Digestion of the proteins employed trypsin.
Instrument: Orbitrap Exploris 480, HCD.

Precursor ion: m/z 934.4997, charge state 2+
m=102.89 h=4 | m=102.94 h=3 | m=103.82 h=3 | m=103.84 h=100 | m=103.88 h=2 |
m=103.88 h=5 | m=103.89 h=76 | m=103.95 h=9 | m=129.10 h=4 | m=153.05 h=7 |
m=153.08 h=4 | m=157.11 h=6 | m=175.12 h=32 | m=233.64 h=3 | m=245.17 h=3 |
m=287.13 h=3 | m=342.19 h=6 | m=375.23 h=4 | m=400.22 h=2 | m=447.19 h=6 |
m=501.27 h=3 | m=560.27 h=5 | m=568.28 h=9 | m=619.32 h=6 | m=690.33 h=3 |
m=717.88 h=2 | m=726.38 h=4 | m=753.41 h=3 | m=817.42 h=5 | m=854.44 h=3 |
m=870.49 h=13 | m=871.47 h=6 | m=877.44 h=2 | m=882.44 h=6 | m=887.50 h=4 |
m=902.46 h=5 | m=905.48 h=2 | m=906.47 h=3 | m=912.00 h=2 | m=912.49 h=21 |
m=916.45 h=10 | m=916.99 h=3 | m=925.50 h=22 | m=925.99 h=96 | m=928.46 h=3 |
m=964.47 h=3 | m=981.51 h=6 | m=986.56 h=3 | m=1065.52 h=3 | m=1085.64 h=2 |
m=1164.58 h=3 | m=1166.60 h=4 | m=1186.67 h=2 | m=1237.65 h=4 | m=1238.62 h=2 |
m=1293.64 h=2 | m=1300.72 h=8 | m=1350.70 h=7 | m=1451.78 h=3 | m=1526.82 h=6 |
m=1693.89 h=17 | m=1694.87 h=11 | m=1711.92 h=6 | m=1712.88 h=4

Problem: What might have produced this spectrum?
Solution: {"RANPENTVVGQAITLER": "99%"}

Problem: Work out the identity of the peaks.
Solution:
m/z 157.11: y1-H2O
m/z 175.12: y1
m/z 287.13: y2-NH3
m/z 342.19: b3
m/z 400.22: y3-NH3
m/z 501.27: y4-NH3
m/z 568.28: b5
m/z 619.32: b12 2+
m/z 717.88: b14-NH3 2+
m/z 726.38: b14 2+
m/z 882.44: b8
m/z 887.50: y8
m/z 925.50: p-H2O 2+
m/z 925.99: p-NH3 2+
m/z 964.47: b9-NH3
m/z 981.51: b9
m/z 986.56: y9
m/z 1085.64: y10
m/z 1166.60: b11
m/z 1186.67: y11
m/z 1237.65: b12
m/z 1300.72: y12
m/z 1350.70: b13
m/z 1451.78: b14
m/z 1526.82: y14
m/z 1693.89: b16
m/z 1694.87: y16-NH3
m/z 1711.92: y16

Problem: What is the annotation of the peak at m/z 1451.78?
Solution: For m/z 1451.78, the assignment is b14: the first 14 residues (RANPENTVVGQAIT), charge 1+.